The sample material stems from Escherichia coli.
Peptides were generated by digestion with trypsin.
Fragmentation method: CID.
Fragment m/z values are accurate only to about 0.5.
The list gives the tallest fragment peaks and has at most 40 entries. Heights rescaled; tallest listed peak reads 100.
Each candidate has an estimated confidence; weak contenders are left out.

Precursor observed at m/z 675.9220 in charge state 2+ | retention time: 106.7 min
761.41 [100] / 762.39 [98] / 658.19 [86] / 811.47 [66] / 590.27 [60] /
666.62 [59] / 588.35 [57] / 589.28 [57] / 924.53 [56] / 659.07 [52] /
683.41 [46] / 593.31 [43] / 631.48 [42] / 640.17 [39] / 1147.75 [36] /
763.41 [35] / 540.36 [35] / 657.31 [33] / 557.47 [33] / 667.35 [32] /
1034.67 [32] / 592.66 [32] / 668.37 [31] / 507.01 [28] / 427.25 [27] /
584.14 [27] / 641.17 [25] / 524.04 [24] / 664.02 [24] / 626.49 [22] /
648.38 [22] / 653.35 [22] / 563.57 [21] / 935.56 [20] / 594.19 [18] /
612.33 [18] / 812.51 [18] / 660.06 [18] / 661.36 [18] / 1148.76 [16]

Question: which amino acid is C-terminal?
It is glutamine (Q).

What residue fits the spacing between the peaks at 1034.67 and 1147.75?
The spacing of 113.08 matches leucine or isoleucine (L/I), whose residue mass is 113.08.

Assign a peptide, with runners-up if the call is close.
SILILGAGPIVIGQ
Certainty: 0.99
Other candidates: nothing close

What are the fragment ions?
427.25 b4, 540.36 b5, 626.49 y6, 666.62 precursor-H2O++, 683.41 y7, 811.47 y9, 812.51 y9 M+1, 924.53 y10, 935.56 b10, 1034.67 b11, 1147.75 b12, 1148.76 b12 M+1